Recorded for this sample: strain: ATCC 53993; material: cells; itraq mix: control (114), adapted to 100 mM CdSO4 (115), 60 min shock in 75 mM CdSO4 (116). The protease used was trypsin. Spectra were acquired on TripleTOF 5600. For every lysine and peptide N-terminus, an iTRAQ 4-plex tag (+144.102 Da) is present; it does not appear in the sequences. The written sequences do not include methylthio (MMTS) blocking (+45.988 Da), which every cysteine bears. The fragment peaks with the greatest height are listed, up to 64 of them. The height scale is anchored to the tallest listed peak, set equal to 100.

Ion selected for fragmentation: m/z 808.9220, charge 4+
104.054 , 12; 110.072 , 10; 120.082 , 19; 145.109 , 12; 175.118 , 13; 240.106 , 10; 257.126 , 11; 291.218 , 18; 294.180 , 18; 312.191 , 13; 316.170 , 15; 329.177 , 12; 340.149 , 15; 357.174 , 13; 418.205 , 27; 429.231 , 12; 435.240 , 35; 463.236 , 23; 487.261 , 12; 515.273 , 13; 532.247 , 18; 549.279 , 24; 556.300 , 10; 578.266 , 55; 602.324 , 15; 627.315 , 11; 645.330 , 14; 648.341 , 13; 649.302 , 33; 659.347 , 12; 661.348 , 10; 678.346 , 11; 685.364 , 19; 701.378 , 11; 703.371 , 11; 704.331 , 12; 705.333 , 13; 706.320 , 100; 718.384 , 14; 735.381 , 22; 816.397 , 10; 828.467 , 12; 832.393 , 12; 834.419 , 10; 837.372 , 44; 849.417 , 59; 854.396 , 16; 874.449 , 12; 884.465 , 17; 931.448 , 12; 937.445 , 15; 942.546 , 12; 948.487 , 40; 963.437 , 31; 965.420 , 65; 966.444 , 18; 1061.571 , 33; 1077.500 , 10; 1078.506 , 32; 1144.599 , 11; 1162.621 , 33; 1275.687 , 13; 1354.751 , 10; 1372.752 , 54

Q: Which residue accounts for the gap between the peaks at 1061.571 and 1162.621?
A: The distance between the peaks is 101.050, which fits the residue mass of threonine (T), 101.048.

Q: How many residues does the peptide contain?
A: Residues: 29.

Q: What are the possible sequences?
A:
* GNFDAGMQIVQEVAANAPITLVNSVNPYR (firm)

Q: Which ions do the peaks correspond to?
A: 104.054 [Imm-M] | 120.082 [Imm-F] | 145.109 [intact tag] | 175.118 [y1] | 294.180 [PIT-H2O internal] | 312.191 [PIT internal] | 316.170 [b2] | 357.174 [VQE internal] | 418.205 [y3-NH3] | 435.240 [y3] | 463.236 [b3] | 532.247 [y4-NH3] | 549.279 [y4] | 578.266 [b4] | 648.341 [y5] | 649.302 [b5] | 706.320 [b6] | 735.381 [y6] | 832.393 [y7-NH3] | 837.372 [b7] | 849.417 [y7] | 931.448 [y8-NH3] | 948.487 [y8] | 965.420 [b8] | 1061.571 [y9] | 1078.506 [b9] | 1144.599 [y10-H2O] | 1162.621 [y10] | 1275.687 [y11] | 1354.751 [y12-H2O] | 1372.752 [y12]

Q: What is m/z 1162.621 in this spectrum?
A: The m/z 1162.621 peak is y10, meaning the last 10 residues (TLVNSVNPYR), charge 1+.